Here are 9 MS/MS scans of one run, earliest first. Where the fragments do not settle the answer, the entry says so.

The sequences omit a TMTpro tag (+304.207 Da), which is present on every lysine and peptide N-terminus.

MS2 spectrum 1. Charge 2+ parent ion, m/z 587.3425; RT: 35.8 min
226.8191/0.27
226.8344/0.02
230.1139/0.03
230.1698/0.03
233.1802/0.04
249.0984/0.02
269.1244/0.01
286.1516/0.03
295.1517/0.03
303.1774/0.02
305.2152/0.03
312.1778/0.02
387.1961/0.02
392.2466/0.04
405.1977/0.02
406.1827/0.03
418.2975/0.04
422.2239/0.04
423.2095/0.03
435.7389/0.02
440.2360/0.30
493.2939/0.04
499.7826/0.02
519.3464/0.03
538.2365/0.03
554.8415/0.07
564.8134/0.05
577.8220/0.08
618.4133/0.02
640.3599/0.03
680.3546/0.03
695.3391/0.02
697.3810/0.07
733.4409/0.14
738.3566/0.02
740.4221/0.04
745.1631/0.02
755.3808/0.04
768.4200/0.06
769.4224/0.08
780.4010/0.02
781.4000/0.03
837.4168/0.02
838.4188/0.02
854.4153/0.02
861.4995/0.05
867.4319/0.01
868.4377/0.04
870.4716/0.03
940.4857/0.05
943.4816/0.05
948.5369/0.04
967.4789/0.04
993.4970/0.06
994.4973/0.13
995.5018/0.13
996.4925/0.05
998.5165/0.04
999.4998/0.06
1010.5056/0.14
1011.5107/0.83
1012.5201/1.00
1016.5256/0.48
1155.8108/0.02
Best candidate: LTVDQHR at M+1
Reliability: high, 90%
Elemental formula: C44[13C]7H86N14[15N]2O15
Precursor neutral mass: 1172.670 Da (M+1 peak)
Assignments:
226.8191/0.27 "none"
226.8344/0.02 "none"
230.1139/0.03 "none"
230.1698/0.03 "none"
233.1802/0.04 "none"
249.0984/0.02 "none"
269.1244/0.01 "none"
286.1516/0.03 "none"
295.1517/0.03 "y2-17"
303.1774/0.02 "none"
305.2152/0.03 "whole tag"
312.1778/0.02 "y2"
387.1961/0.02 "none"
392.2466/0.04 "none"
405.1977/0.02 "none"
406.1827/0.03 "none"
418.2975/0.04 "b1"
422.2239/0.04 "y3-18"
423.2095/0.03 "y3-17"
435.7389/0.02 "none"
440.2360/0.30 "y3"
493.2939/0.04 "none"
499.7826/0.02 "b6^2"
519.3464/0.03 "b2"
538.2365/0.03 "y4-17"
554.8415/0.07 "none"
564.8134/0.05 "none"
577.8220/0.08 "none"
618.4133/0.02 "b3"
640.3599/0.03 "none"
680.3546/0.03 "none"
695.3391/0.02 "none"
697.3810/0.07 "none"
733.4409/0.14 "b4"
738.3566/0.02 "y6-17"
740.4221/0.04 "none"
745.1631/0.02 "none"
755.3808/0.04 "y6"
768.4200/0.06 "none"
769.4224/0.08 "none"
780.4010/0.02 "none"
781.4000/0.03 "none"
837.4168/0.02 "none"
838.4188/0.02 "none"
854.4153/0.02 "none"
861.4995/0.05 "b5"
867.4319/0.01 "none"
868.4377/0.04 "none"
870.4716/0.03 "none"
940.4857/0.05 "none"
943.4816/0.05 "none"
948.5369/0.04 "none"
967.4789/0.04 "none"
993.4970/0.06 "none"
994.4973/0.13 "none"
995.5018/0.13 "none"
996.4925/0.05 "none"
998.5165/0.04 "none"
999.4998/0.06 "none"
1010.5056/0.14 "none"
1011.5107/0.83 "none"
1012.5201/1.00 "none"
1016.5256/0.48 "none"
1155.8108/0.02 "none"

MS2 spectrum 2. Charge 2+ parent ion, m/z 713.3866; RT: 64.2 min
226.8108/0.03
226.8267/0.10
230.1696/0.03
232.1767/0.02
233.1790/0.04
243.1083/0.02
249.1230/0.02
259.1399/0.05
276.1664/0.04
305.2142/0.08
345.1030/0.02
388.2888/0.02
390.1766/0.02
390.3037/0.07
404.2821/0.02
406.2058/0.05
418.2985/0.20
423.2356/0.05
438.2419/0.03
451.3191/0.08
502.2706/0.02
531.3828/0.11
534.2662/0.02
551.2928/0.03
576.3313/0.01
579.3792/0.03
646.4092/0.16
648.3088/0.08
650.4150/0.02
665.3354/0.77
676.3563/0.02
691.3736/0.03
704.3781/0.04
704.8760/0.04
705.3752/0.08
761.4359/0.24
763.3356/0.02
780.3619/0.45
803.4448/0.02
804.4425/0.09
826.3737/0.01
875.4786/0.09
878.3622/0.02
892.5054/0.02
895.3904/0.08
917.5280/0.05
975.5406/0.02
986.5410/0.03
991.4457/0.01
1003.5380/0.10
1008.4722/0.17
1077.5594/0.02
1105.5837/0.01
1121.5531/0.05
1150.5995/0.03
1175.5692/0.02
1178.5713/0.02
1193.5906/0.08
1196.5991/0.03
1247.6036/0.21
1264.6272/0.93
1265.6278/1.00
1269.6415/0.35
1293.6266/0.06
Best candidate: LLDDNQFTR
Reliability: very high, 99%
Elemental formula: C56[13C]7H101N15[15N]2O20
Precursor neutral mass: 1424.759 Da
Assignments:
226.8108/0.03 "none"
226.8267/0.10 "none"
230.1696/0.03 "none"
232.1767/0.02 "none"
233.1790/0.04 "none"
243.1083/0.02 "NQ internal"
249.1230/0.02 "FT internal"
259.1399/0.05 "y2-17"
276.1664/0.04 "y2"
305.2142/0.08 "whole tag"
345.1030/0.02 "DDN internal"
388.2888/0.02 "none"
390.1766/0.02 "NQF internal"
390.3037/0.07 "a1"
404.2821/0.02 "none"
406.2058/0.05 "y3-17"
418.2985/0.20 "b1"
423.2356/0.05 "y3"
438.2419/0.03 "none"
451.3191/0.08 "none"
502.2706/0.02 "none"
531.3828/0.11 "b2"
534.2662/0.02 "y4-17"
551.2928/0.03 "y4"
576.3313/0.01 "none"
579.3792/0.03 "none"
646.4092/0.16 "b3"
648.3088/0.08 "y5-17"
650.4150/0.02 "none"
665.3354/0.77 "y5"
676.3563/0.02 "none"
691.3736/0.03 "none"
704.3781/0.04 "p-18^2"
704.8760/0.04 "p-17^2"
705.3752/0.08 "none"
761.4359/0.24 "b4"
763.3356/0.02 "y6-17"
780.3619/0.45 "y6"
803.4448/0.02 "none"
804.4425/0.09 "none"
826.3737/0.01 "none"
875.4786/0.09 "b5"
878.3622/0.02 "y7-17"
892.5054/0.02 "none"
895.3904/0.08 "y7"
917.5280/0.05 "none"
975.5406/0.02 "a6"
986.5410/0.03 "none"
991.4457/0.01 "y8-17"
1003.5380/0.10 "b6"
1008.4722/0.17 "y8"
1077.5594/0.02 "none"
1105.5837/0.01 "none"
1121.5531/0.05 "none"
1150.5995/0.03 "b7"
1175.5692/0.02 "none"
1178.5713/0.02 "none"
1193.5906/0.08 "none"
1196.5991/0.03 "none"
1247.6036/0.21 "none"
1264.6272/0.93 "none"
1265.6278/1.00 "none"
1269.6415/0.35 "none"
1293.6266/0.06 "none"

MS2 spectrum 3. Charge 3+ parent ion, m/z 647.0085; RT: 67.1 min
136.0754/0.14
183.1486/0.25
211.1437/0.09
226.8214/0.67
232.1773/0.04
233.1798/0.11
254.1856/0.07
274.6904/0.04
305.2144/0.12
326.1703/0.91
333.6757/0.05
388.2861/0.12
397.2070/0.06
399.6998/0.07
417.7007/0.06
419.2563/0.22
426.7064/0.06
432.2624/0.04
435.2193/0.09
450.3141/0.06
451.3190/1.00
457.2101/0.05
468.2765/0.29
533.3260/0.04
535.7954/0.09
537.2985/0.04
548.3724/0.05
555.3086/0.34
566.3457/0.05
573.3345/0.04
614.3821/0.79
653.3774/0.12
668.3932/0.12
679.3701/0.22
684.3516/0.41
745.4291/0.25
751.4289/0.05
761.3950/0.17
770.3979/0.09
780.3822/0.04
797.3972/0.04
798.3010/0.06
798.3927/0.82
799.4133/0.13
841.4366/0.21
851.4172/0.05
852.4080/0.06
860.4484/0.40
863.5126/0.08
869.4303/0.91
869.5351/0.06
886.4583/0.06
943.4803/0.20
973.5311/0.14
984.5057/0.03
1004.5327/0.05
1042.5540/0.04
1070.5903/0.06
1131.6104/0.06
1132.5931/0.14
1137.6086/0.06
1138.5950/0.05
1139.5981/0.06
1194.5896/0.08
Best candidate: YSQ(deam)NAPLDMYK
Reliability: high, 95%
Elemental formula: C75[13C]14H137N15[15N]4O26S
Precursor neutral mass: 1938.004 Da
Assignments:
136.0754/0.14 "Y immonium"
183.1486/0.25 "PL-28 internal"
211.1437/0.09 "PL internal"
226.8214/0.67 "none"
232.1773/0.04 "none"
233.1798/0.11 "none"
254.1856/0.07 "none"
274.6904/0.04 "none"
305.2144/0.12 "whole tag"
326.1703/0.91 "PLD internal"
333.6757/0.05 "none"
388.2861/0.12 "none"
397.2070/0.06 "APLD internal"
399.6998/0.07 "none"
417.7007/0.06 "none"
419.2563/0.22 "none"
426.7064/0.06 "none"
432.2624/0.04 "none"
435.2193/0.09 "none"
450.3141/0.06 "none"
451.3190/1.00 "y1"
457.2101/0.05 "PLDM internal"
468.2765/0.29 "b1"
533.3260/0.04 "none"
535.7954/0.09 "y6^2"
537.2985/0.04 "b2-18"
548.3724/0.05 "none"
555.3086/0.34 "b2"
566.3457/0.05 "none"
573.3345/0.04 "none"
614.3821/0.79 "y2"
653.3774/0.12 "none"
668.3932/0.12 "none"
679.3701/0.22 "none"
684.3516/0.41 "b3"
745.4291/0.25 "y3"
751.4289/0.05 "none"
761.3950/0.17 "none"
770.3979/0.09 "a4"
780.3822/0.04 "b4-18"
797.3972/0.04 "none"
798.3010/0.06 "none"
798.3927/0.82 "b4"
799.4133/0.13 "none"
841.4366/0.21 "a5"
851.4172/0.05 "b5-18"
852.4080/0.06 "b5-17"
860.4484/0.40 "y4"
863.5126/0.08 "none"
869.4303/0.91 "b5"
869.5351/0.06 "none"
886.4583/0.06 "none"
943.4803/0.20 "none"
973.5311/0.14 "y5"
984.5057/0.03 "none"
1004.5327/0.05 "none"
1042.5540/0.04 "none"
1070.5903/0.06 "y6"
1131.6104/0.06 "none"
1132.5931/0.14 "none"
1137.6086/0.06 "none"
1138.5950/0.05 "none"
1139.5981/0.06 "none"
1194.5896/0.08 "b8"

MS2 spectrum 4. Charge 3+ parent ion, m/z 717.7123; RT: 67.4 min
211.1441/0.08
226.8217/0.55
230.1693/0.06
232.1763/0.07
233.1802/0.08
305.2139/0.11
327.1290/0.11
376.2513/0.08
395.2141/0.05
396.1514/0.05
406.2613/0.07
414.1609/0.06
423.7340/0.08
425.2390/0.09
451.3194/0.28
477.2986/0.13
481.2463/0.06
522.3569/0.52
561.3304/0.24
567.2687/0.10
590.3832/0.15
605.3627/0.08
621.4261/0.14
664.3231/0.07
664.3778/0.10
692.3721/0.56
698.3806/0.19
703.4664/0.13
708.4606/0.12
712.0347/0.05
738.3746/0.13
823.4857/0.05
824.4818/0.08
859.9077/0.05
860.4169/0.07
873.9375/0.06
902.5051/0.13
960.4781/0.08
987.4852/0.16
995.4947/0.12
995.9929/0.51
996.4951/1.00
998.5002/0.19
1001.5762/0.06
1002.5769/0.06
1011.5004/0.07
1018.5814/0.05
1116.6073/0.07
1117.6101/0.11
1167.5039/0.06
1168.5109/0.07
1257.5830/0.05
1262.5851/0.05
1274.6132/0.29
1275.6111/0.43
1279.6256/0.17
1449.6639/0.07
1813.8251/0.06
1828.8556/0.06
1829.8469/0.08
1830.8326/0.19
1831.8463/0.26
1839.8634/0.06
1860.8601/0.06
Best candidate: TAIIWEGDDASQSK, carrying a sodium ion in place of a proton (+21.982 Da) at an undetermined site
Reliability: low, 40%
Precursor neutral mass: 2150.115 Da
Assignments:
211.1441/0.08 "none"
226.8217/0.55 "none"
230.1693/0.06 "none"
232.1763/0.07 "none"
233.1802/0.08 "none"
305.2139/0.11 "whole tag"
327.1290/0.11 "none"
376.2513/0.08 "none"
395.2141/0.05 "none"
396.1514/0.05 "none"
406.2613/0.07 "b1"
414.1609/0.06 "none"
423.7340/0.08 "none"
425.2390/0.09 "none"
451.3194/0.28 "y1"
477.2986/0.13 "b2"
481.2463/0.06 "y6^2"
522.3569/0.52 "none"
561.3304/0.24 "none"
567.2687/0.10 "y8^2"
590.3832/0.15 "b3"
605.3627/0.08 "none"
621.4261/0.14 "none"
664.3231/0.07 "none"
664.3778/0.10 "none"
692.3721/0.56 "none"
698.3806/0.19 "none"
703.4664/0.13 "b4"
708.4606/0.12 "none"
712.0347/0.05 "p-17^3"
738.3746/0.13 "none"
823.4857/0.05 "none"
824.4818/0.08 "y5"
859.9077/0.05 "none"
860.4169/0.07 "none"
873.9375/0.06 "none"
902.5051/0.13 "none"
960.4781/0.08 "none"
987.4852/0.16 "none"
995.4947/0.12 "none"
995.9929/0.51 "none"
996.4951/1.00 "none"
998.5002/0.19 "none"
1001.5762/0.06 "none"
1002.5769/0.06 "none"
1011.5004/0.07 "none"
1018.5814/0.05 "b6"
1116.6073/0.07 "none"
1117.6101/0.11 "none"
1167.5039/0.06 "none"
1168.5109/0.07 "none"
1257.5830/0.05 "none"
1262.5851/0.05 "y9"
1274.6132/0.29 "none"
1275.6111/0.43 "none"
1279.6256/0.17 "none"
1449.6639/0.07 "none"
1813.8251/0.06 "none"
1828.8556/0.06 "none"
1829.8469/0.08 "none"
1830.8326/0.19 "none"
1831.8463/0.26 "none"
1839.8634/0.06 "none"
1860.8601/0.06 "none"

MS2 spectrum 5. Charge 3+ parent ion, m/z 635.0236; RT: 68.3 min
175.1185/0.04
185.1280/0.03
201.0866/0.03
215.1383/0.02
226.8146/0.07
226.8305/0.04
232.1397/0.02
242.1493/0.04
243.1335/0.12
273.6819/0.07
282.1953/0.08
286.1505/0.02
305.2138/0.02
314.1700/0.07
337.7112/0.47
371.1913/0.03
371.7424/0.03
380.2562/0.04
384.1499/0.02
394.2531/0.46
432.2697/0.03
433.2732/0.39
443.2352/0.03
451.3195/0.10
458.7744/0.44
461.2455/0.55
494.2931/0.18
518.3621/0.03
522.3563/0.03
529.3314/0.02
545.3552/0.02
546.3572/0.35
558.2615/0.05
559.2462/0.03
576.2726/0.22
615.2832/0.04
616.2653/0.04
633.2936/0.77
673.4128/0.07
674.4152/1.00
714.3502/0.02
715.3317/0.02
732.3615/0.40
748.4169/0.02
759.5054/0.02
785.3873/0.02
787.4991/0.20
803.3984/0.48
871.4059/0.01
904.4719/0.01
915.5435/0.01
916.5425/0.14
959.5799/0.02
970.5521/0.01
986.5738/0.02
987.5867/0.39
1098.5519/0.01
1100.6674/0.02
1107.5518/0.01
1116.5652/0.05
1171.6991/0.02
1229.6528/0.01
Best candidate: QIQIEAIAVGN(deam)GTAGR
Reliability: very high, 99%
Elemental formula: C75[13C]7H140N22[15N]2O27
Precursor neutral mass: 1902.049 Da
Assignments:
175.1185/0.04 "y1"
185.1280/0.03 "AI internal"
201.0866/0.03 "EA internal"
215.1383/0.02 "IE-28 internal"
226.8146/0.07 "none"
226.8305/0.04 "none"
232.1397/0.02 "y2"
242.1493/0.04 "IQ internal"
243.1335/0.12 "IE internal"
273.6819/0.07 "none"
282.1953/0.08 "none"
286.1505/0.02 "y3-17"
305.2138/0.02 "whole tag"
314.1700/0.07 "IEA internal"
337.7112/0.47 "none"
371.1913/0.03 "QIE internal"
371.7424/0.03 "none"
380.2562/0.04 "none"
384.1499/0.02 "none"
394.2531/0.46 "none"
432.2697/0.03 "none"
433.2732/0.39 "b1"
443.2352/0.03 "y5-18"
451.3195/0.10 "none"
458.7744/0.44 "none"
461.2455/0.55 "y5"
494.2931/0.18 "none"
518.3621/0.03 "a2"
522.3563/0.03 "none"
529.3314/0.02 "b2-17"
545.3552/0.02 "none"
546.3572/0.35 "b2"
558.2615/0.05 "y6-18"
559.2462/0.03 "y6-17"
576.2726/0.22 "y6"
615.2832/0.04 "y7-18"
616.2653/0.04 "y7-17"
633.2936/0.77 "y7"
673.4128/0.07 "none"
674.4152/1.00 "b3"
714.3502/0.02 "y8-18"
715.3317/0.02 "y8-17"
732.3615/0.40 "y8"
748.4169/0.02 "none"
759.5054/0.02 "a4"
785.3873/0.02 "y9-18"
787.4991/0.20 "b4"
803.3984/0.48 "y9"
871.4059/0.01 "none"
904.4719/0.01 "none"
915.5435/0.01 "none"
916.5425/0.14 "b5"
959.5799/0.02 "a6"
970.5521/0.01 "b6-17"
986.5738/0.02 "none"
987.5867/0.39 "b6"
1098.5519/0.01 "y12-18"
1100.6674/0.02 "b7"
1107.5518/0.01 "none"
1116.5652/0.05 "y12"
1171.6991/0.02 "b8"
1229.6528/0.01 "y13"

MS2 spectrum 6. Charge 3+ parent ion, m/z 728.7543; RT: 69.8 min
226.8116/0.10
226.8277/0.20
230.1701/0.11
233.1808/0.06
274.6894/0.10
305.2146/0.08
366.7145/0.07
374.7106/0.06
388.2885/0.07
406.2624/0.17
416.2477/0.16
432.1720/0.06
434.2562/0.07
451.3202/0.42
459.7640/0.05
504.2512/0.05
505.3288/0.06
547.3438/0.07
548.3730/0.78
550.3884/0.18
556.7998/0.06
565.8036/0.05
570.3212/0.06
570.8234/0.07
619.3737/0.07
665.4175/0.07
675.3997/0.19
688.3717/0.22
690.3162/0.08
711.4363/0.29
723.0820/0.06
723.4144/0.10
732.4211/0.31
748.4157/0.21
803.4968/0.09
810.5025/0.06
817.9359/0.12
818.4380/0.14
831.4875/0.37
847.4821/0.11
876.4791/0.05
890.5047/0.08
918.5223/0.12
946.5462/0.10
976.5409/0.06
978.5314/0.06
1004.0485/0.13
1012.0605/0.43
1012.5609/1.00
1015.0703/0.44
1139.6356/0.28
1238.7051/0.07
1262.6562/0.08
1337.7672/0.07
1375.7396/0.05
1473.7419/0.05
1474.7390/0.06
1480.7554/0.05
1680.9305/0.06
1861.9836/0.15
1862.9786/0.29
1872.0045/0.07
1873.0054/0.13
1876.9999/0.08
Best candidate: TVNEVVVPINQDVK + a sodium ion in place of a proton (+21.982 Da) (site open)
Reliability: high, 90%
Precursor neutral mass: 2183.241 Da
Assignments:
226.8116/0.10 "none"
226.8277/0.20 "none"
230.1701/0.11 "none"
233.1808/0.06 "none"
274.6894/0.10 "none"
305.2146/0.08 "whole tag"
366.7145/0.07 "none"
374.7106/0.06 "none"
388.2885/0.07 "none"
406.2624/0.17 "b1"
416.2477/0.16 "none"
432.1720/0.06 "none"
434.2562/0.07 "none"
451.3202/0.42 "y1"
459.7640/0.05 "none"
504.2512/0.05 "none"
505.3288/0.06 "b2"
547.3438/0.07 "none"
548.3730/0.78 "none"
550.3884/0.18 "y2"
556.7998/0.06 "none"
565.8036/0.05 "none"
570.3212/0.06 "y7^2"
570.8234/0.07 "y7^2 M+1"
619.3737/0.07 "b3"
665.4175/0.07 "none"
675.3997/0.19 "none"
688.3717/0.22 "none"
690.3162/0.08 "none"
711.4363/0.29 "none"
723.0820/0.06 "p-17^3"
723.4144/0.10 "p-17^3 M+1"
732.4211/0.31 "none"
748.4157/0.21 "b4"
803.4968/0.09 "none"
810.5025/0.06 "none"
817.9359/0.12 "none"
818.4380/0.14 "none"
831.4875/0.37 "none"
847.4821/0.11 "b5"
876.4791/0.05 "none"
890.5047/0.08 "none"
918.5223/0.12 "none"
946.5462/0.10 "b6"
976.5409/0.06 "none"
978.5314/0.06 "none"
1004.0485/0.13 "none"
1012.0605/0.43 "none"
1012.5609/1.00 "none"
1015.0703/0.44 "none"
1139.6356/0.28 "y7"
1238.7051/0.07 "y8"
1262.6562/0.08 "none"
1337.7672/0.07 "y9"
1375.7396/0.05 "none"
1473.7419/0.05 "none"
1474.7390/0.06 "none"
1480.7554/0.05 "none"
1680.9305/0.06 "none"
1861.9836/0.15 "none"
1862.9786/0.29 "none"
1872.0045/0.07 "none"
1873.0054/0.13 "none"
1876.9999/0.08 "none"

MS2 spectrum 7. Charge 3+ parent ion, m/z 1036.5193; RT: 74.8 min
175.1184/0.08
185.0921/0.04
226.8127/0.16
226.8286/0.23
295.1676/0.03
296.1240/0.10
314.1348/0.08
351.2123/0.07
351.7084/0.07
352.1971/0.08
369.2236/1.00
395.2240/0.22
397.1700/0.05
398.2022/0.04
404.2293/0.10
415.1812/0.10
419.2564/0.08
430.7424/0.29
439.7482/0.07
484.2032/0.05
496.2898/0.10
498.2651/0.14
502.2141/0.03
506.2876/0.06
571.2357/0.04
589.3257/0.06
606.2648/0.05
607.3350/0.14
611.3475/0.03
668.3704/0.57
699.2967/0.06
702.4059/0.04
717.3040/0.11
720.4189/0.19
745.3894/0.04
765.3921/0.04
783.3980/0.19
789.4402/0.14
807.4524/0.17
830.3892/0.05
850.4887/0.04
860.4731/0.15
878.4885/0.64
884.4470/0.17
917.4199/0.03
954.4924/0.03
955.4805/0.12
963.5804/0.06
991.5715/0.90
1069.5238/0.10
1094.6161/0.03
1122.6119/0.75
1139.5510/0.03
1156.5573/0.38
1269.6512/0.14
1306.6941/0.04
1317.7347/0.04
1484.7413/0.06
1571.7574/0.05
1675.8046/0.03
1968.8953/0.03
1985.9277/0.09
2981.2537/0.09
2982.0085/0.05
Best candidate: NSTLSALMPSETSSQISNATN(deam)GIEPPR
Reliability: very high, 99%
Elemental formula: C123[13C]7H216N34[15N]2O49S
Precursor neutral mass: 3106.536 Da
Assignments:
175.1184/0.08 "y1"
185.0921/0.04 "PS internal"
226.8127/0.16 "none"
226.8286/0.23 "none"
295.1676/0.03 "none"
296.1240/0.10 "PSE-18 internal"
314.1348/0.08 "PSE internal"
351.2123/0.07 "y3-18"
351.7084/0.07 "none"
352.1971/0.08 "y3-17"
369.2236/1.00 "y3"
395.2240/0.22 "none"
397.1700/0.05 "none"
398.2022/0.04 "none"
404.2293/0.10 "none"
415.1812/0.10 "PSET internal"
419.2564/0.08 "b1"
430.7424/0.29 "none"
439.7482/0.07 "none"
484.2032/0.05 "none"
496.2898/0.10 "none"
498.2651/0.14 "y4"
502.2141/0.03 "PSETS internal"
506.2876/0.06 "b2"
571.2357/0.04 "none"
589.3257/0.06 "b3-18"
606.2648/0.05 "none"
607.3350/0.14 "b3"
611.3475/0.03 "y5"
668.3704/0.57 "y6"
699.2967/0.06 "none"
702.4059/0.04 "b4-18"
717.3040/0.11 "none"
720.4189/0.19 "b4"
745.3894/0.04 "none"
765.3921/0.04 "y7-18"
783.3980/0.19 "y7"
789.4402/0.14 "b5-18"
807.4524/0.17 "b5"
830.3892/0.05 "none"
850.4887/0.04 "a6"
860.4731/0.15 "b6-18"
878.4885/0.64 "b6"
884.4470/0.17 "y8"
917.4199/0.03 "none"
954.4924/0.03 "none"
955.4805/0.12 "y9"
963.5804/0.06 "a7"
991.5715/0.90 "b7"
1069.5238/0.10 "y10"
1094.6161/0.03 "a8"
1122.6119/0.75 "b8"
1139.5510/0.03 "none"
1156.5573/0.38 "y11"
1269.6512/0.14 "none"
1306.6941/0.04 "b10"
1317.7347/0.04 "none"
1484.7413/0.06 "y14"
1571.7574/0.05 "y15"
1675.8046/0.03 "none"
1968.8953/0.03 "y19-17"
1985.9277/0.09 "y19"
2981.2537/0.09 "none"
2982.0085/0.05 "none"

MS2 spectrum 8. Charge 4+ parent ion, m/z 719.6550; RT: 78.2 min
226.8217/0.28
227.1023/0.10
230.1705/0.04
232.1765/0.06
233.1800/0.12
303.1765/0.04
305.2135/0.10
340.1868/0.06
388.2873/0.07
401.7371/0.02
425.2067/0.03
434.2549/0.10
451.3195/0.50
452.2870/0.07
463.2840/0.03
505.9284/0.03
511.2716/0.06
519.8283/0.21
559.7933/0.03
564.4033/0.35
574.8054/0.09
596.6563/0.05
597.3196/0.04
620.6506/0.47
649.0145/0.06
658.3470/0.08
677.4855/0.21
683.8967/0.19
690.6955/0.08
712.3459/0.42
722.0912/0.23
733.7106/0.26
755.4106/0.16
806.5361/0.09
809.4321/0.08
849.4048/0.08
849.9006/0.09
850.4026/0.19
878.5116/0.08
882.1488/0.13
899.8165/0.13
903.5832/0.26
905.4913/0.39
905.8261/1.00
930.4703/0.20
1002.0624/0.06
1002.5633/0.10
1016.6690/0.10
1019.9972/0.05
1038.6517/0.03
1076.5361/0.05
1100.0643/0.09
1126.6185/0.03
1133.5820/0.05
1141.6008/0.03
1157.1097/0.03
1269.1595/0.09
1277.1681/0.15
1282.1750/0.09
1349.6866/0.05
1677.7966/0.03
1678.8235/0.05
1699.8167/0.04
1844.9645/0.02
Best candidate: EYDHIKDVNDLPELLK with a sodium ion in place of a proton (+21.982 Da) (unlocalised)
Reliability: high, 90%
Precursor neutral mass: 2874.591 Da
Assignments:
226.8217/0.28 "none"
227.1023/0.10 "PE internal"
230.1705/0.04 "none"
232.1765/0.06 "none"
233.1800/0.12 "none"
303.1765/0.04 "none"
305.2135/0.10 "whole tag"
340.1868/0.06 "LPE internal"
388.2873/0.07 "none"
401.7371/0.02 "none"
425.2067/0.03 "b4^2"
434.2549/0.10 "b1"
451.3195/0.50 "y1"
452.2870/0.07 "none"
463.2840/0.03 "none"
505.9284/0.03 "none"
511.2716/0.06 "none"
519.8283/0.21 "none"
559.7933/0.03 "none"
564.4033/0.35 "y2"
574.8054/0.09 "none"
596.6563/0.05 "none"
597.3196/0.04 "b2"
620.6506/0.47 "b10^3"
649.0145/0.06 "none"
658.3470/0.08 "b11^3"
677.4855/0.21 "y3"
683.8967/0.19 "y9^2"
690.6955/0.08 "b12^3"
712.3459/0.42 "b3"
722.0912/0.23 "y13^3"
733.7106/0.26 "b13^3"
755.4106/0.16 "b7^2"
806.5361/0.09 "y4"
809.4321/0.08 "none"
849.4048/0.08 "b4"
849.9006/0.09 "none"
850.4026/0.19 "none"
878.5116/0.08 "none"
882.1488/0.13 "none"
899.8165/0.13 "none"
903.5832/0.26 "y5"
905.4913/0.39 "none"
905.8261/1.00 "none"
930.4703/0.20 "b10^2"
1002.0624/0.06 "none"
1002.5633/0.10 "none"
1016.6690/0.10 "y6"
1019.9972/0.05 "none"
1038.6517/0.03 "none"
1076.5361/0.05 "none"
1100.0643/0.09 "b13^2"
1126.6185/0.03 "none"
1133.5820/0.05 "none"
1141.6008/0.03 "none"
1157.1097/0.03 "none"
1269.1595/0.09 "none"
1277.1681/0.15 "none"
1282.1750/0.09 "none"
1349.6866/0.05 "none"
1677.7966/0.03 "none"
1678.8235/0.05 "none"
1699.8167/0.04 "none"
1844.9645/0.02 "none"

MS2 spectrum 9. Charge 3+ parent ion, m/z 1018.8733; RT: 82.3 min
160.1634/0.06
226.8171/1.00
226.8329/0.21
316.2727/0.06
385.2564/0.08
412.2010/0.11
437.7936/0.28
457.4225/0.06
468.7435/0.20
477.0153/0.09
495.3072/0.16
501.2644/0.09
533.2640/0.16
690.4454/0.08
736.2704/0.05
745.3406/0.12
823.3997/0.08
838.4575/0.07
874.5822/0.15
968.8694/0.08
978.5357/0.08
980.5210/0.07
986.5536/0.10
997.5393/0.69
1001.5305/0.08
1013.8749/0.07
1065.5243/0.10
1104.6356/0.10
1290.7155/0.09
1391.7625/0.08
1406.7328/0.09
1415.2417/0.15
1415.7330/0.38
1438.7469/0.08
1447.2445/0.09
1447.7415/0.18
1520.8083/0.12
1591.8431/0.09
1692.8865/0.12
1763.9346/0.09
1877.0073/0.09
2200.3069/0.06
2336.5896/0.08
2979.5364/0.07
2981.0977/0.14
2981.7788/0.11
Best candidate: M(ox)EQNLELLATAETWDN(deam)GKPIR
Reliability: very high, 99%
Elemental formula: C121[13C]14H218N30[15N]4O43S
Precursor neutral mass: 3053.598 Da
Assignments:
160.1634/0.06 "none"
226.8171/1.00 "none"
226.8329/0.21 "none"
316.2727/0.06 "none"
385.2564/0.08 "y3"
412.2010/0.11 "none"
437.7936/0.28 "y5^2"
457.4225/0.06 "none"
468.7435/0.20 "none"
477.0153/0.09 "none"
495.3072/0.16 "y6^2"
501.2644/0.09 "none"
533.2640/0.16 "none"
690.4454/0.08 "none"
736.2704/0.05 "none"
745.3406/0.12 "none"
823.3997/0.08 "b4"
838.4575/0.07 "none"
874.5822/0.15 "y5"
968.8694/0.08 "none"
978.5357/0.08 "none"
980.5210/0.07 "none"
986.5536/0.10 "y15-18^2"
997.5393/0.69 "p-64^3"
1001.5305/0.08 "b6-64"
1013.8749/0.07 "none"
1065.5243/0.10 "b6"
1104.6356/0.10 "y7"
1290.7155/0.09 "y8"
1391.7625/0.08 "y9"
1406.7328/0.09 "none"
1415.2417/0.15 "none"
1415.7330/0.38 "none"
1438.7469/0.08 "none"
1447.2445/0.09 "none"
1447.7415/0.18 "none"
1520.8083/0.12 "y10"
1591.8431/0.09 "y11"
1692.8865/0.12 "y12"
1763.9346/0.09 "y13"
1877.0073/0.09 "y14"
2200.3069/0.06 "none"
2336.5896/0.08 "none"
2979.5364/0.07 "none"
2981.0977/0.14 "none"
2981.7788/0.11 "none"

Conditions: Digested with trypsin. Measured on Orbitrap Fusion Lumos.